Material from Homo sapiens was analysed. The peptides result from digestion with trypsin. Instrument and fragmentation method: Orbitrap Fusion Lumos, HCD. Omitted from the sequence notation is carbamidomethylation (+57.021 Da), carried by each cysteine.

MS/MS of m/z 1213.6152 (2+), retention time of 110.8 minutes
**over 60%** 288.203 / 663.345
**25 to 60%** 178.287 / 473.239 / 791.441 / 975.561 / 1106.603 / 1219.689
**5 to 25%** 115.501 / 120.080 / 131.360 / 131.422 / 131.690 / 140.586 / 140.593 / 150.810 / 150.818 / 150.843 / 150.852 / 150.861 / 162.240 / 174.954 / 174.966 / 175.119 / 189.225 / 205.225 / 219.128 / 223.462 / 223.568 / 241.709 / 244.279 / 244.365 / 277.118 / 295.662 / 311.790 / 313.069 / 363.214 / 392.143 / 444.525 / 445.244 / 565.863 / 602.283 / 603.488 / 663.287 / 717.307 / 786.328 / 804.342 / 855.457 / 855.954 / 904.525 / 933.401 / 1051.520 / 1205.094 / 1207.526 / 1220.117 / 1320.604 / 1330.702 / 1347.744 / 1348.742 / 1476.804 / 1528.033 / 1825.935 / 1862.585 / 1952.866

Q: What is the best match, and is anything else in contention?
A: {"[-17.0265]-QTLFEDSFQQIMALKPYDLR": "strong"}

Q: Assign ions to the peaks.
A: immonium F at 120.080, y1+ at 175.119, internal FE at 277.118, y2+ at 288.203, internal FED at 392.143, a4+ at 445.244, b4+ at 473.239, b5+ at 602.283, y5+ at 663.345, b6+ at 717.307, b7-H2O+ at 786.328, y6+ at 791.441, b7+ at 804.342, y14++ at 855.457, y14++ isotope at 855.954, y7+ at 904.525, b8-H2O+ at 933.401, y8+ at 975.561, y9+ at 1106.603, precursor-NH3++ at 1205.094, b10+ at 1207.526, y10+ at 1219.689, b11+ at 1320.604, y11+ at 1347.744, y11+ isotope at 1348.742

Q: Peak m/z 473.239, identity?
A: The identity of the m/z 473.239 peak is b4+: the first 4 residues (QTLF), charge 1+.

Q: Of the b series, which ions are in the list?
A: b4, b5, b6, b7, b10 and b11.

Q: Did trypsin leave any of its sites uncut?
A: Count: 0.